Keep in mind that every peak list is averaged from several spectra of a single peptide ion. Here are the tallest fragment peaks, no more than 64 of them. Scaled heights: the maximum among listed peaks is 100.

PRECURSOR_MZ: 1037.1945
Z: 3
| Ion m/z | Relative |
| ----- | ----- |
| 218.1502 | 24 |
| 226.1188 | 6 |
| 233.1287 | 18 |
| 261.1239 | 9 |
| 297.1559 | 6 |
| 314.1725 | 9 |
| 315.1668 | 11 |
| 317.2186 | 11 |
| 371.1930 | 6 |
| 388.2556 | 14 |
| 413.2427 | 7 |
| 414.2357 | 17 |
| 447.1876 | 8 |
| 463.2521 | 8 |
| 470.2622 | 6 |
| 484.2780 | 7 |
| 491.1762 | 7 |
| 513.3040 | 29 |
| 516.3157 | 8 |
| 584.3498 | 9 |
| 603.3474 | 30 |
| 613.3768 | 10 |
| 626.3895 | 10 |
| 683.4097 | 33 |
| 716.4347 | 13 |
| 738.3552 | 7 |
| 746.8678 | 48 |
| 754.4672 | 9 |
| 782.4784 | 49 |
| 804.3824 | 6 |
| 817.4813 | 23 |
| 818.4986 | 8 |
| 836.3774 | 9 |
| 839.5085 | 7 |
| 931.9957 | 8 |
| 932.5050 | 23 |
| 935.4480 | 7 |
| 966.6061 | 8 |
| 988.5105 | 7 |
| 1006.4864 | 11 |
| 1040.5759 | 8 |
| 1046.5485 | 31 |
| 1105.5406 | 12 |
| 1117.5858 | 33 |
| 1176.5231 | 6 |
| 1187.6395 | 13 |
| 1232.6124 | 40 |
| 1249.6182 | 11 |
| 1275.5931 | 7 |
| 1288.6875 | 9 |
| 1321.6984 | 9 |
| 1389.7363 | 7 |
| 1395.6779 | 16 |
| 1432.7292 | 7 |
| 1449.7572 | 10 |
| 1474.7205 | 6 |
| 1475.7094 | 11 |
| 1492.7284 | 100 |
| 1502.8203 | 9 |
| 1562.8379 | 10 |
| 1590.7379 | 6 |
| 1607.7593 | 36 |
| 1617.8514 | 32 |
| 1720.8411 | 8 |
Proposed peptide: AKDVVVAVGSNFTTLDPYDANDTLSQAVAK (very strong, 99%)
Modified residues: none
Chemical formula: C136H217N35O48
Backbone bonds with an ion: 24 of 29
Protein match: Glutathione-binding protein GsiB (gsiB, P75797)
Residues: 27-56
Protein's organism: Escherichia coli
Order not fixed by the main ion series: A1-D3, G9-N11, A29-K30
Peaks accounted for:
| m/z | ion |
|---|---|
| 218.1502 | y2+ |
| 317.2186 | y3+ |
| 388.2556 | y4+ |
| 516.3157 | y5+ |
| 603.3474 | y6+ |
| 716.4347 | y7+ |
| 817.4813 | y8+ |
| 932.5050 | y9+ |
| 1046.5485 | y10+ |
| 1117.5858 | y11+ |
| 1232.6124 | y12+ |
| 1395.6779 | y13+ |
| 1492.7284 | y14+ |
| 746.8678 | y14++ |
| 1607.7593 | y15+ |
| 804.3824 | y15++ |
| 1720.8411 | y16+ |
| 1249.6182 | y24++ |
| 315.1668 | b3+ |
| 414.2357 | b4+ |
| 513.3040 | b5+ |
| 683.4097 | b7+ |
| 782.4784 | b8+ |
| 1040.5759 | b11+ |
| 1187.6395 | b12+ |
| 1288.6875 | b13+ |
| 1389.7363 | b14+ |
| 1502.8203 | b15+ |
| 1617.8514 | b16+ |
| 1474.7205 | y14-H2O+ |
| 1475.7094 | y14-NH3+ |
| 738.3552 | y14-NH3++ |
| 1590.7379 | y15-NH3+ |
| 297.1559 | b3-H2O+ |
| 233.1287 | int. PY-CO |
| 261.1239 | int. PY |
| 314.1725 | int. DVV |
| 413.2427 | int. DVVV |
| 447.1876 | int. PYDA |
| 463.2521 | int. FTTL |
| 491.1762 | int. DPYD |
| 818.4986 | y8+ isotope |

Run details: The biological material was derived from Escherichia coli. The technique used to fragment the peptides was HCD.